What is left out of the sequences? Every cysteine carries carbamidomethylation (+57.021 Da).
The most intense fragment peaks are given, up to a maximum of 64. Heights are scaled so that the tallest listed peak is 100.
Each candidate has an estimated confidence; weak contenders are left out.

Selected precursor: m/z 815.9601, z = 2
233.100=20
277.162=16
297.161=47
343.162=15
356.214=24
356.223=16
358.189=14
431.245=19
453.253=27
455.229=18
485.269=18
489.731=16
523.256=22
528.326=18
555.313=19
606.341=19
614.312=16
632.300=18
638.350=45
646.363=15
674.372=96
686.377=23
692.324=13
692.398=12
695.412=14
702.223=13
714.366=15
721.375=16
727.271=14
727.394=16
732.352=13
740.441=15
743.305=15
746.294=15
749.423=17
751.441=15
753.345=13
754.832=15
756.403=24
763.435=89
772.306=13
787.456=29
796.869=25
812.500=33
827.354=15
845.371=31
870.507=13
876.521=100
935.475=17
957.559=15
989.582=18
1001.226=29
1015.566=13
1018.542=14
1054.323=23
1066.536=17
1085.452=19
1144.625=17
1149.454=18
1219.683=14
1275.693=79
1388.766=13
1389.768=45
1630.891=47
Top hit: ELLGGN(deam)GILADFLVAK, probability 0.65
Precursor neutral mass: 1629.906 Da
Marked peaks:
876.52 → y8
763.44 → y7
1275.69 → y13
638.35 → y13^2
356.21 → b3
686.38 → y14-17^2
1144.63 → y11-17
751.44 → y15^2
343.16 → internal LGGN(deam)
1388.77 → y14
692.40 → y6

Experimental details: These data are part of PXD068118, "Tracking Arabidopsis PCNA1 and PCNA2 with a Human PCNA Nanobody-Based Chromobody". The origin of the sample is Arabidopsis thaliana. The sample: material: flower buds; genotype: pPCNA1-PCNA1-TagRFP expressing; treatment: pull-down with RFP-Trap; extract: formaldehyde cross-linked RFP-Trap immunoprecipitate. Proteins were cut into peptides with trypsin. The mass spectrometer was timsTOF Pro 2.